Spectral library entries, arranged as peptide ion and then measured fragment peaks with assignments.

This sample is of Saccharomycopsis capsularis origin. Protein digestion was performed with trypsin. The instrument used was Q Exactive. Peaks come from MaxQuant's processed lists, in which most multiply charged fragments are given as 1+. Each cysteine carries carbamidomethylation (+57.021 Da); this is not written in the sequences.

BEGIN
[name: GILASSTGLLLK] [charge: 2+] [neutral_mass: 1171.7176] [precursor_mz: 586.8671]
Peak m/z|Int. [%]|label
110.071|43|
120.081|28|
129.102|77|y1-H2O
130.086|22|y1-NH3
136.075|56|
143.118|100|a2
147.113|35|y1
157.133|25|internal LA-CO
171.112|65|b2
173.128|38|
175.119|11|
183.112|13|
185.128|17|internal LA
185.164|16|
187.107|17|
197.128|9|
201.123|13|
204.134|20|
213.159|11|
215.138|9|
227.175|9|internal IL
239.175|14|
243.133|13|
254.150|19|internal LAS-H2O
260.197|15|y2
272.158|15|internal LAS
284.196|44|b3
315.166|14|
373.280|14|y3
527.254|10|
541.292|9|
644.436|13|y6
688.388|18|
731.465|16|y7
818.496|55|y8
844.450|15|
853.449|9|
889.535|50|y9
1002.618|11|y10
1016.510|21|
END
Certainty: 99%

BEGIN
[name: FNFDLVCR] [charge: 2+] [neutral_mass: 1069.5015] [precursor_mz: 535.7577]
Peak m/z|Int. [%]|label
101.071|6|
110.071|21|
120.081|100|F immonium
129.102|17|
130.086|6|
136.075|15|
143.117|16|
147.113|9|
159.092|5|
167.055|8|
169.133|5|
173.128|4|
175.086|4|
175.118|16|y1
185.091|8|
185.164|5|
186.123|5|
187.144|9|
199.180|5|
213.087|4|
215.138|4|
216.097|4|
217.097|18|
234.123|5|a2
245.092|10|b2-NH3
246.181|5|
262.118|16|b2
299.061|30|
318.122|8|y2-NH3
335.149|6|y2
364.165|5|
415.034|7|
434.217|9|y3
529.313|13|
547.300|24|y4
642.389|4|
662.326|19|y5
809.395|21|y6
923.430|5|y7
1388.617|4|
END
Certainty: 99%